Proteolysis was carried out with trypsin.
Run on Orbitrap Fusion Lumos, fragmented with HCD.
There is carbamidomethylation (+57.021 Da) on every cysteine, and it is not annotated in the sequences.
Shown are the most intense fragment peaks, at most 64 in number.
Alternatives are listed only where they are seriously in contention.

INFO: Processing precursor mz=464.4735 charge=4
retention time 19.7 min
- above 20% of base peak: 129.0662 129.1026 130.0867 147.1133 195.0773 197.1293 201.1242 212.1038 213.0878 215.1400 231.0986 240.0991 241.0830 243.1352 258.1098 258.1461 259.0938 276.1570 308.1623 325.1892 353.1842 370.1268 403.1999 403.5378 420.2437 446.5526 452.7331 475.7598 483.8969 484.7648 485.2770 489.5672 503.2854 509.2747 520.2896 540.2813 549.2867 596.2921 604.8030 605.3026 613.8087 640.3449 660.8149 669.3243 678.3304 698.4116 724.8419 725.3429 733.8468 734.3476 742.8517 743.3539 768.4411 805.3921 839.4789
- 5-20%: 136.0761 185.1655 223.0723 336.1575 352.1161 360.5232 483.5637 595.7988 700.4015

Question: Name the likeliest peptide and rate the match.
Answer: EQLEEEEEAKHNLEK - 0.99

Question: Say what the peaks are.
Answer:
y1-H2O 129.1026
y1-NH3 130.0867
y1 147.1133
int(LE-CO) 215.1400
int(EE-CO) 231.0986
b2-H2O 240.0991
b2-NH3 241.0830
int(LE) 243.1352
b2 258.1098
y2-H2O 258.1461
int(EE) 259.0938
y2 276.1570
b3-H2O 353.1842
y7++ 420.2437
y8-H2O++ 475.7598
y8++ 484.7648
y4-H2O 485.2770
y4 503.2854
y9-H2O++ 540.2813
y9++ 549.2867
y10-H2O++ 604.8030
y10-H2O++ isotope 605.3026
y10++ 613.8087
y5 640.3449
y11-H2O++ 669.3243
y11++ 678.3304
y12-H2O++ 733.8468
y12-H2O++ isotope 734.3476
y12++ 742.8517
y12++ isotope 743.3539
y6 768.4411
y7 839.4789

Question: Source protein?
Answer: Myosin-9 (MYH9, P35579), residues 1343 to 1357.

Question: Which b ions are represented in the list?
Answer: b2.

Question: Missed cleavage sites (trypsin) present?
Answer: Cleavage was missed after K10, for a total of 1.

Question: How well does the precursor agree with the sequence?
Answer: theoretical_mz=464.4734; error=+0.3 ppm.